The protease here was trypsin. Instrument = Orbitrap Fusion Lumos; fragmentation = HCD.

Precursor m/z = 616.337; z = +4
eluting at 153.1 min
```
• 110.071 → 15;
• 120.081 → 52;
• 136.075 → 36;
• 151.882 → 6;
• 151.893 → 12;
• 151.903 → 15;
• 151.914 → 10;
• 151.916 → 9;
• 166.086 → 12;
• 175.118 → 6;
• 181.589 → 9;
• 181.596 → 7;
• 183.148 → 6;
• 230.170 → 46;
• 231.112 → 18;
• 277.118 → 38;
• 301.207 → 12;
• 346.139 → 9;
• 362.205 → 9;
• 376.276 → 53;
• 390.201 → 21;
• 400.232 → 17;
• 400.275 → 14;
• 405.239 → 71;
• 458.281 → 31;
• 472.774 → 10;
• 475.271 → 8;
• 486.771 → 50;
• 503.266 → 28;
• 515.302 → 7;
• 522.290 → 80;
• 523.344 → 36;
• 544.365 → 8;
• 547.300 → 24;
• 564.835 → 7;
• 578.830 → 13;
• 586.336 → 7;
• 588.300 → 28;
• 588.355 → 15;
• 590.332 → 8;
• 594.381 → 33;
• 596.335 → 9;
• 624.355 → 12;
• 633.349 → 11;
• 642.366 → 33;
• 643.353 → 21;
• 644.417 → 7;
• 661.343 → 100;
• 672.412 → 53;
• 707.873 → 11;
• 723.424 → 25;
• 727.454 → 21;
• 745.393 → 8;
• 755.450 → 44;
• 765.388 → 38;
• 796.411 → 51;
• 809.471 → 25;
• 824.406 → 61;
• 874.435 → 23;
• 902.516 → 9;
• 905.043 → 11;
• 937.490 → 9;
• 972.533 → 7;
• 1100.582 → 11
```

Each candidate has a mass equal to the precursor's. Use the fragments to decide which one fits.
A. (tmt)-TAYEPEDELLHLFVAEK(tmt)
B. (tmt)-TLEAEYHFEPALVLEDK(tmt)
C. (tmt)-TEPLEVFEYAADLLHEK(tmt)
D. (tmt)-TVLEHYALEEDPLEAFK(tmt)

The answer is D, (tmt)-TVLEHYALEEDPLEAFK(tmt). Count of matched b and y ions: 3 for A, 1 for B, 3 for C and 14 for D.

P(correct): 99%
Interpreted peaks:
mz,ion
110.071,immonium H
120.081,immonium F
136.075,immonium Y
230.170,intact tag
376.276,y1
405.239,b5^2+
458.281,y6-H2O^2+
486.771,b6^2+
522.290,b7^2+
523.344,y2
578.830,b8^2+
594.381,y3
643.353,b9^2+
644.417,a4
672.412,b4
707.873,b10^2+
723.424,y4
765.388,b11^2+
809.471,b5
972.533,b6